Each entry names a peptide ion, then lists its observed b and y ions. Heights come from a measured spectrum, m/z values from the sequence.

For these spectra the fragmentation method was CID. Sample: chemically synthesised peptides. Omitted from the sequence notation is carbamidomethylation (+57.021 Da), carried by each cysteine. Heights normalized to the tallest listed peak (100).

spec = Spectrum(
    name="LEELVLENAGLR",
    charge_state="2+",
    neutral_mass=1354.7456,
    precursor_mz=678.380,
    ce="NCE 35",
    productMz=[243.13,288.20,345.22,372.18,416.26,485.26,530.30,557.32,584.33,659.35,697.41,772.43,826.46,871.50,940.50,984.58,1011.54,1068.56,1113.63,1181.64],
    height=[10,6,14,15,10,18,31,10,41,52,20,100,17,39,5,13,11,6,12,7],
    label=["b2","y2","y3","b3","y4","b4","y5","y10²⁺","b5","y6","b6","y7","b7","y8","b8","y9","b9","b10","y10","b11"]
)

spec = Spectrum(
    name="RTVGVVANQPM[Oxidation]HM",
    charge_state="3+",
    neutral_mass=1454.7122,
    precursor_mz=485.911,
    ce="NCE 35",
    productMz=[150.06,257.16,258.16,266.11,287.12,306.70,330.14,342.21,357.22,387.16,399.24,414.25,422.68,434.15,463.26,472.21,511.79,513.31,531.21,585.31,599.79,612.38,653.84,659.26,683.42,773.31,797.46,844.34,925.52,943.41],
    height=[1,2,1,23,8,18,3,24,3,24,17,23,19,3,94,9,2,41,100,13,1,46,17,9,21,45,4,7,9,1],
    label=["y1","b5²⁺","b2","y4²⁺","y2","b6²⁺","y5²⁺","b7²⁺","b3","y6²⁺","b8²⁺","b4","y7²⁺","y3","b9²⁺","y8²⁺","b10²⁺","b5","y4","b11²⁺","y11²⁺","b6","b12²⁺","y5","b7","y6","b8","y7","b9","y8"]
)

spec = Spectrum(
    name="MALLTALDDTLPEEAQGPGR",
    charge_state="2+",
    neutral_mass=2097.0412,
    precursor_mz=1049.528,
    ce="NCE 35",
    productMz=[386.21,514.27,585.31,601.34,714.42,829.45,843.40,940.45,944.48,1053.53,1154.58,1158.61,1269.61,1384.70,1497.72,1513.75,1568.76,1584.78,1669.80,1712.84,1769.86],
    height=[4,3,5,3,7,3,2,100,4,3,5,17,6,11,5,2,3,1,2,4,1],
    label=["y4","y5","y6","b6","b7","b8","y8","y9","b9","y10","y11","b11","y12","b13","y14","b14","y15","b15","y16","b16","b17"]
)

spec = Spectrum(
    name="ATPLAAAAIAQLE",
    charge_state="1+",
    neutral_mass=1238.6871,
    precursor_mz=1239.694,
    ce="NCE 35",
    productMz=[525.30,596.34,644.36,667.38,780.46,851.50,857.47,979.56,1067.61,1092.64,1168.66],
    height=[3,4,1,11,36,25,1,29,6,100,9],
    label=["b6","b7","y6","b8","b9","b10","y9","b11","y11","b12","y12"]
)

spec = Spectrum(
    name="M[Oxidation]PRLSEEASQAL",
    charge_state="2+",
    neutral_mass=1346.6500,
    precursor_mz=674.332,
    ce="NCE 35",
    productMz=[203.14,331.20,401.20,418.23,465.72,489.27,509.24,514.28,552.29,573.27,600.81,601.31,608.78,618.31,730.36,859.40,930.43,1017.47,1145.53],
    height=[1,2,1,4,5,1,7,2,1,30,10,3,100,2,3,4,11,7,6],
    label=["y2","y3","b3","y4","b8²⁺","y5","b9²⁺","b4","y10²⁺","b10²⁺","y11²⁺","b5","b11²⁺","y6","b6","b7","b8","b9","b10"]
)

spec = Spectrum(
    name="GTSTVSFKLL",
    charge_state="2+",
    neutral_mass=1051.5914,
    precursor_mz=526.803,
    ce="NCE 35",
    productMz=[159.08,245.19,246.11,347.16,373.28,404.71,446.22,447.77,461.26,498.29,520.35,533.26,607.38,680.33,706.45,807.50,808.42,894.53,921.50],
    height=[1,28,5,4,16,2,28,26,22,20,12,1,100,11,19,7,39,11,61],
    label=["b2","y2","b3","b4","y3","b8²⁺","b5","y8²⁺","b9²⁺","y9²⁺","y4","b6","y5","b7","y6","y7","b8","y8","b9"]
)

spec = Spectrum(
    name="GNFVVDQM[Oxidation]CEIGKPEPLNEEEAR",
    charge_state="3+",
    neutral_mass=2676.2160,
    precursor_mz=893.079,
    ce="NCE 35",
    productMz=[319.14,374.17,418.21,479.24,517.28,592.28,632.30,633.28,656.33,684.84,741.38,747.33,760.36,805.90,860.41,860.89,885.92,957.46,959.44,1023.47,1067.43,1080.98,1086.51,1087.50,1130.51,1152.02,1180.05,1183.56,1196.47,1253.58,1309.56,1310.60,1311.65,1366.58,1368.68,1494.67],
    height=[7,1,7,5,6,17,2,2,16,37,12,4,2,2,2,5,1,14,14,16,1,88,2,2,100,9,33,26,2,5,9,8,4,4,2,5],
    label=["b3","y6²⁺","b4","y8²⁺","b5","y10²⁺","b6","y5","y11²⁺","y12²⁺","y13²⁺","y6","b7","y14²⁺","y7","b15²⁺","y15²⁺","y8","y16²⁺","y17²⁺","b9","y18²⁺","y9","b19²⁺","y19²⁺","b20²⁺","y20²⁺","y10","b10","y21²⁺","b11","y22²⁺","y11","b12","y12","b13"]
)

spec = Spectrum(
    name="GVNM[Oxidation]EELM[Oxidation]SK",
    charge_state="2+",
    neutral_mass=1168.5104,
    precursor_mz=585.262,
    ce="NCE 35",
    productMz=[234.14,271.14,381.18,418.18,450.20,494.26,507.22,547.22,556.75,623.31,676.26,752.35,789.34,899.38,936.38,1013.43,1023.41],
    height=[6,2,11,4,2,10,100,3,3,10,4,13,6,6,9,8,3],
    label=["y2","b3","y3","b4","y7²⁺","y4","y8²⁺","b5","y9²⁺","y5","b6","y6","b7","y7","b8","y8","b9"]
)

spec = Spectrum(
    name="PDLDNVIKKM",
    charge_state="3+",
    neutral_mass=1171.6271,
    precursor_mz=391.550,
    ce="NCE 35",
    productMz=[150.06,213.09,260.17,278.15,309.70,326.17,366.73,406.25,424.24,441.20,448.25,480.78,512.30,519.33,538.29,555.24,618.40,654.31,732.44,767.39,895.49],
    height=[20,16,9,16,8,12,57,22,14,32,1,85,15,50,100,35,4,15,4,3,3],
    label=["y1","b2","y4²⁺","y2","y5²⁺","b3","y6²⁺","y3","y7²⁺","b4","b8²⁺","y8²⁺","b9²⁺","y4","y9²⁺","b5","y5","b6","y6","b7","b8"]
)

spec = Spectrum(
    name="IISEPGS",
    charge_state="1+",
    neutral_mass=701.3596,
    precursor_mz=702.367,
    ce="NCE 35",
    productMz=[227.18,260.12,314.21,389.17,443.25,476.20,540.30,589.28,597.32],
    height=[11,100,9,7,82,13,4,2,17],
    label=["b2","y3","b3","y4","b4","y5","b5","y6","b6"]
)

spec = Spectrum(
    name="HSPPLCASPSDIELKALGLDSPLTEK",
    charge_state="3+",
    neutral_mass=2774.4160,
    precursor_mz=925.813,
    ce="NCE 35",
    productMz=[377.20,532.29,587.34,636.36,674.37,692.32,692.91,696.32,752.86,757.43,763.36,789.40,813.97,816.91,850.39,852.42,871.48,902.48,908.97,915.00,959.50,963.53,994.02,1007.04,1042.56,1051.53,1072.59,1095.05,1122.58,1143.63,1149.50,1200.12,1227.64,1262.58,1271.72,1276.17,1315.16,1319.69,1384.80,1391.63,1504.71],
    height=[3,2,6,3,26,2,6,3,2,2,3,15,13,5,6,21,3,15,19,5,39,3,3,3,13,19,18,6,3,26,5,5,6,6,5,100,5,6,2,8,8],
    label=["y3","b5","y5","y12²⁺","y6","b6","y13²⁺","b13²⁺","b14²⁺","y14²⁺","b7","y7","y15²⁺","b15²⁺","b8","b16²⁺","y16²⁺","y8","b17²⁺","y17²⁺","y9","y18²⁺","b19²⁺","y19²⁺","y20²⁺","b20²⁺","y10","b21²⁺","y21²⁺","y11","b11","b23²⁺","y23²⁺","b12","y12","y24²⁺","b25²⁺","y25²⁺","y13","b13","b14"]
)

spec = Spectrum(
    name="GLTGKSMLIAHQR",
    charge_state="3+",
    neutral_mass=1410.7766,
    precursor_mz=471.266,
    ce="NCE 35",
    productMz=[171.11,175.12,220.62,229.14,256.14,272.16,303.18,312.68,329.18,338.18,369.22,394.72,434.74,440.24,451.26,457.28,478.26,486.78,511.27,542.31,544.31,555.31,570.82,619.34,621.34,624.36,675.35,677.88,737.44,788.43,901.52,955.51,972.55],
    height=[6,11,11,1,12,6,16,17,2,4,6,6,10,48,14,16,4,2,61,12,2,11,36,7,100,22,8,4,4,30,6,2,3],
    label=["b2","y1","y3²⁺","b5²⁺","y4²⁺","b3","y2","y5²⁺","b4","b7²⁺","y6²⁺","b8²⁺","y7²⁺","y3","b9²⁺","b5","y8²⁺","b10²⁺","y4","y9²⁺","b6","b11²⁺","y10²⁺","b12²⁺","y11²⁺","y5","b7","y12²⁺","y6","b8","b9","y8","b10"]
)

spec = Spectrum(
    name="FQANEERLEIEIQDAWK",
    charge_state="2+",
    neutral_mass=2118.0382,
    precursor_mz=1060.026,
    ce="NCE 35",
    productMz=[333.19,347.17,404.23,519.26,559.27,590.26,615.81,647.31,680.33,700.88,719.30,736.87,760.40,765.40,800.90,829.92,858.42,875.40,886.94,889.44,893.93,922.46,986.49,988.48,1002.53,1117.53,1131.57,1230.61,1244.65,1359.65,1400.75,1472.74,1529.80,1600.80,1658.84,1715.82,1772.88,1786.86,1843.92,1972.94],
    height=[19,3,33,17,1,6,3,17,13,3,3,4,43,6,3,7,11,17,6,36,10,19,17,16,33,66,11,64,16,100,20,67,13,33,3,91,3,51,4,14],
    label=["y2","b3","y3","y4","b9²⁺","b5","b10²⁺","y5","b11²⁺","y11²⁺","b6","b12²⁺","y6","y12²⁺","b13²⁺","y13²⁺","b14²⁺","b7","y14²⁺","y7","b15²⁺","y15²⁺","y16²⁺","b8","y8","b9","y9","b10","y10","b11","y11","b12","y12","b13","y13","b14","y14","b15","y15","b16"]
)

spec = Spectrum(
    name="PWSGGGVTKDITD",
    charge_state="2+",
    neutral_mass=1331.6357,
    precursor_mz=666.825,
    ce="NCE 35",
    productMz=[235.09,284.14,348.18,371.17,396.21,424.72,428.19,435.73,453.23,463.20,481.74,485.21,493.24,525.26,542.24,549.78,591.30,600.31,618.30,641.30,692.35,742.35,791.41,848.44,870.45,905.46,962.48,985.47,1049.51,1098.56,1199.61,1235.59],
    height=[17,17,3,7,1,2,4,2,3,3,2,5,30,2,7,25,44,100,12,20,13,9,3,6,9,5,14,10,37,30,2,2],
    label=["y2","b2","y3","b3","y7²⁺","y8²⁺","b4","b9²⁺","y9²⁺","y4","y10²⁺","b5","b10²⁺","y11²⁺","b6","b11²⁺","y5","b12²⁺","y12²⁺","b7","y6","b8","y7","y8","b9","y9","y10","b10","y11","b11","b12","y12"]
)